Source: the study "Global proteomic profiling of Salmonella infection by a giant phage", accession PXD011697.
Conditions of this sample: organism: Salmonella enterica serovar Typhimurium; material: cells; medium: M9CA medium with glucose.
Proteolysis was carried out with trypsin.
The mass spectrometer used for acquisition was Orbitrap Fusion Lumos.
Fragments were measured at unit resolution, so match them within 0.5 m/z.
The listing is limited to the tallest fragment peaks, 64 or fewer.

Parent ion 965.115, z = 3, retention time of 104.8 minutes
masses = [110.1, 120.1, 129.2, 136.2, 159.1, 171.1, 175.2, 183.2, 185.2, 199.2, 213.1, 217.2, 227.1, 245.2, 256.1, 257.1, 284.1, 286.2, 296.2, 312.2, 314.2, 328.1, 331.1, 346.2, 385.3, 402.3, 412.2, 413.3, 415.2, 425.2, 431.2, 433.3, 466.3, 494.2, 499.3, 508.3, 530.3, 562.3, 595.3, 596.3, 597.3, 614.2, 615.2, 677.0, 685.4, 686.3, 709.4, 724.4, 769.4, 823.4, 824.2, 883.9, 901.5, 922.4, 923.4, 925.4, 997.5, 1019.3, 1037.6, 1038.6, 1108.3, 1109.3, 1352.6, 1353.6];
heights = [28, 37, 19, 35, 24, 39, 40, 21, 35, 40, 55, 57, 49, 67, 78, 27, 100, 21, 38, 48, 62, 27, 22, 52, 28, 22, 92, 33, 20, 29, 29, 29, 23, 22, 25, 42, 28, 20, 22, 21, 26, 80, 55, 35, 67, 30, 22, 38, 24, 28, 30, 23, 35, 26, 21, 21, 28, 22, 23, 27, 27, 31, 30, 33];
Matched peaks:
175.2  y1
466.3  y3
595.3  y4
724.4  y5
823.4  y6
922.4  y7
1037.6  y8
1352.6  y11
677.0  y11 2+
284.1  b2
412.2  b3
499.3  b4
614.2  b5
685.4  b6
286.2  y2-NH3
597.3  b5-NH3
256.1  a2
120.1  imm. F
136.2  imm. Y
159.1  imm. W
413.3  b3 M+1
686.3  b6 M+1
Interpretation: (+26)-AWQSDAPTPESPFTPFADVVEEYQR (confidence 90%)
Mods: an acetaldehyde adduct on the N-terminus; Calculated monoisotopic mass: 2892.3243 Da; Explained intensity: 40%; Cleavages seen: 13 of 24; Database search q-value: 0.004; Precursor neutral mass: 2892.323 Da; Order taken from the database: A1-W2, P7-T14, P15-A17, Y23-Q24